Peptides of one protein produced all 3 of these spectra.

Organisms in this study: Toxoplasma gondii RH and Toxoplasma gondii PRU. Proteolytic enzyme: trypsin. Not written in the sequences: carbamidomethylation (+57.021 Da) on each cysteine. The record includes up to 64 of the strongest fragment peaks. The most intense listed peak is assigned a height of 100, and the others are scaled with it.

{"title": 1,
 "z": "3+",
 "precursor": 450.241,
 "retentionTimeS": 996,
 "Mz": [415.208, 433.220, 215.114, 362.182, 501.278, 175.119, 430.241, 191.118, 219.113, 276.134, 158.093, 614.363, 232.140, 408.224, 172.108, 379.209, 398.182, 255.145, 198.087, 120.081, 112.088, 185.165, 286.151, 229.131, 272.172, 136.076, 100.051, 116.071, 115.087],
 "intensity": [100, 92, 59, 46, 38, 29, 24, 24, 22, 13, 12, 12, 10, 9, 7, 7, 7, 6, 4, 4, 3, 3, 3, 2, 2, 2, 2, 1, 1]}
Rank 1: VLYACQLASAPR, 0.99
Peaks accounted for: {"Imm-R-NH3": 112.088, "Imm-Y": 136.076, "y1-NH3": 158.093, "y3++": 172.108, "y1": 175.119, "a2": 185.165, "y2-NH3": 255.145, "y2": 272.172, "y4": 430.241, "y5": 501.278, "y6": 614.363}

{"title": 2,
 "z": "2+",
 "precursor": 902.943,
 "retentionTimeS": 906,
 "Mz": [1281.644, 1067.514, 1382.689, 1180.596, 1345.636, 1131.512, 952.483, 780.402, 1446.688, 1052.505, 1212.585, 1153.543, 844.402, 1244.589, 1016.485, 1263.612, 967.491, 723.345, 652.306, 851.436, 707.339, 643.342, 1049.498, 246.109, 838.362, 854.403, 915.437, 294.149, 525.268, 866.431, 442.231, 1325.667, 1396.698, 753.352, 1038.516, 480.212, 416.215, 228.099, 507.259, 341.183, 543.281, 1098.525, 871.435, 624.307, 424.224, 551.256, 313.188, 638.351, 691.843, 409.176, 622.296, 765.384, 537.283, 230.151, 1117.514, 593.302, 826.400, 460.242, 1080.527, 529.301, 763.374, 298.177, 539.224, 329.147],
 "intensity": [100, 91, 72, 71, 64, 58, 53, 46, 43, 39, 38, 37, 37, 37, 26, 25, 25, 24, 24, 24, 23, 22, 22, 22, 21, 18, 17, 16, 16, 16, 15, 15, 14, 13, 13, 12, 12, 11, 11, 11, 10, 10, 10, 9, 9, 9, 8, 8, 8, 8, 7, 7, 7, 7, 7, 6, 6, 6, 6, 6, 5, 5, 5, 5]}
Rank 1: SGTLTTLDTAHNIADM[+15.9949]K, 0.99
Peaks accounted for: {"b3-H2O": 228.099, "y2-CH4SO": 230.151, "b3": 246.109, "y2": 294.149, "b4-H2O": 341.183, "y3": 409.176, "y4-CH4SO": 416.215, "b5-H2O": 442.231, "b5": 460.242, "y4": 480.212, "y5-CH4SO": 529.301, "b6-H2O": 543.281, "y5": 593.302, "y6-CH4SO": 643.342, "y6": 707.339, "y14++": 780.402, "y7-H2O": 826.400, "y7": 844.402, "y8-CH4SO": 851.436, "y8": 915.437, "y9-CH4SO": 952.483, "y9": 1016.485, "y10-CH4SO": 1067.514, "b11-H2O": 1080.527, "y10": 1131.512, "y11-CH4SO": 1180.596, "b12": 1212.585, "y11": 1244.589, "y12-CH4SO": 1281.644, "b13": 1325.667, "y12": 1345.636, "y13-CH4SO": 1382.689, "b14": 1396.698, "y13": 1446.688}

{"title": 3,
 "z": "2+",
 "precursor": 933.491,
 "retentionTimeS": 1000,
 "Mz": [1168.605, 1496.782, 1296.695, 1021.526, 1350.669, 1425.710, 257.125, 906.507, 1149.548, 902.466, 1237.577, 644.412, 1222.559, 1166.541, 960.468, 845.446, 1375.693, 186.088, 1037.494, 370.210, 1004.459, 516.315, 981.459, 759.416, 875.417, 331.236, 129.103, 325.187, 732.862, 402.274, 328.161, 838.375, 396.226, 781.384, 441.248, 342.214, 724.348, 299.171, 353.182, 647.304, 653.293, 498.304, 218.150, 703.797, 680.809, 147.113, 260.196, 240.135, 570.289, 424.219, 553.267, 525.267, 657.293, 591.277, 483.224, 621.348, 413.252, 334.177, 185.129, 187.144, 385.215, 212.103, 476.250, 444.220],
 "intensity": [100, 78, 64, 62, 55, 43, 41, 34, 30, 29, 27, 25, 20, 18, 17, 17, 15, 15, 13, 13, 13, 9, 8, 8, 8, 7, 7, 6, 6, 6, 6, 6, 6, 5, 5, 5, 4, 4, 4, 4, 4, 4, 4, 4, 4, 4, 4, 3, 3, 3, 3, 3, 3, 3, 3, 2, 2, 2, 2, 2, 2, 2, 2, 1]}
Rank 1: ANALAEKFDFDKNAALK, 0.99
Peaks accounted for: {"y1-H2O": 129.103, "y1": 147.113, "int(AL)": 185.129, "b2": 186.088, "b3": 257.125, "y2": 260.196, "int(NAL)": 299.171, "y3": 331.236, "a4": 342.214, "b4-NH3": 353.182, "b4": 370.210, "y4": 402.274, "a5": 413.252, "b5-NH3": 424.219, "b5": 441.248, "int(AEKF)": 476.250, "y5": 516.315, "b6-NH3": 553.267, "b6": 570.289, "y6": 644.412, "b13-NH3++": 724.348, "b13++": 732.862, "b8": 845.446, "y8": 906.507, "b9": 960.468, "y9": 1021.526, "y10": 1168.605, "b11": 1222.559, "y11": 1296.695, "b12": 1350.669, "y13": 1496.782}

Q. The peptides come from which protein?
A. Elongation factor 2, putative (BN1205_043820, B6KID3, Toxoplasma gondii).

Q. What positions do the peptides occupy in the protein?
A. SGTLTTLDTAHNIADMK (456-472), ANALAEKFDFDKNAALK (606-622), VLYACQLASAPR (702-713).

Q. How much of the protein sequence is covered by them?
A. 46 of 832 residues, which is 6%.